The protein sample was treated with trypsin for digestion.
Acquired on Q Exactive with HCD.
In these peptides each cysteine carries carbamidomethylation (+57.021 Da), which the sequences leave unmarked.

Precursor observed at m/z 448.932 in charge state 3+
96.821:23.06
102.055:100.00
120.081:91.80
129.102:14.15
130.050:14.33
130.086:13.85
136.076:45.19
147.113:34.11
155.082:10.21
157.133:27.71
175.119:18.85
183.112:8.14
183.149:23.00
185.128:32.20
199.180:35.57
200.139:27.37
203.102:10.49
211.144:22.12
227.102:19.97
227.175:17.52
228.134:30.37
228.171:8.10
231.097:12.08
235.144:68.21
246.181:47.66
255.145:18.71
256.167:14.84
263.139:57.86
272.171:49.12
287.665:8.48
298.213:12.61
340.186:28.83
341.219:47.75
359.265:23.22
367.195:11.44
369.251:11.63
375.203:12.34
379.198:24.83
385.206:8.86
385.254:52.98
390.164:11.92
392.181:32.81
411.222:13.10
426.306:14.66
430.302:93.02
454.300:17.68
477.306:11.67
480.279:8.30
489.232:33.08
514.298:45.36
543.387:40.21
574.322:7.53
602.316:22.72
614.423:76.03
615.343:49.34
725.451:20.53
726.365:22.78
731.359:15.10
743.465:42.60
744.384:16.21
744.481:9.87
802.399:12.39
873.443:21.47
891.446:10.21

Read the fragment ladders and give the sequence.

Precursor m/z 448.932 at 3+ works out to 1343.774 Da neutral mass.

y series from the C-terminal end, starting value H2O + H+ (19.018):
y1 147.113: +128.095 = K
y2 246.181: +99.068 = V
y3 359.265: +113.084 = L/I
y4 430.302: +71.037 = A
y5 543.387: +113.085 = L/I
y6 614.423: +71.036 = A
y7 743.465: +129.042 = E
MH+ exceeds the last y ion by 601.32, corresponding to a gap, left open

b series (read from the N-terminus; start 1.007, a proton):
b2 263.139: +262.132 = a gap that could be V + Y
b3 392.181: +129.042 = E
b4 489.232: +97.051 = P
b5 602.316: +113.084 = L/I
b6 731.359: +129.043 = E
b7 802.399: +71.040 = A

From these steps alone: <262.132>EPLEALALVK. Mass does not tell L from I, so L stands for either.

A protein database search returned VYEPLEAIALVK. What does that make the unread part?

Gap 262.132 -> VY (262.132)
Total: 1343.770 Da calculated, 1343.774 Da from the precursor.

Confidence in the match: confident, 99%
Fragment ions:
  102.055 immonium E
  129.102 y1-H2O
  130.086 y1-NH3
  136.076 immonium Y
  147.113 y1
  228.171 y2-H2O
  235.144 a2
  246.181 y2
  256.167 int. AIA
  263.139 b2
  298.213 int. IAL
  340.186 int. EPL
  359.265 y3
  369.251 int. AIAL
  385.206 int. EAIA
  390.164 int. YEP
  392.181 b3
  411.222 int. PLEA
  430.302 y4
  477.306 y9 2+
  489.232 b4
  543.387 y5
  574.322 a5
  602.316 b5
  614.423 y6
  725.451 y7-H2O
  731.359 b6
  743.465 y7
  802.399 b7
Looks chimeric with: LLNLFETELPR (3+), giving y1 175.119, b2 227.175, y2 272.171, b3 341.219, y3 385.254, b4 454.300, y4 514.298, y5 615.343, y6 744.384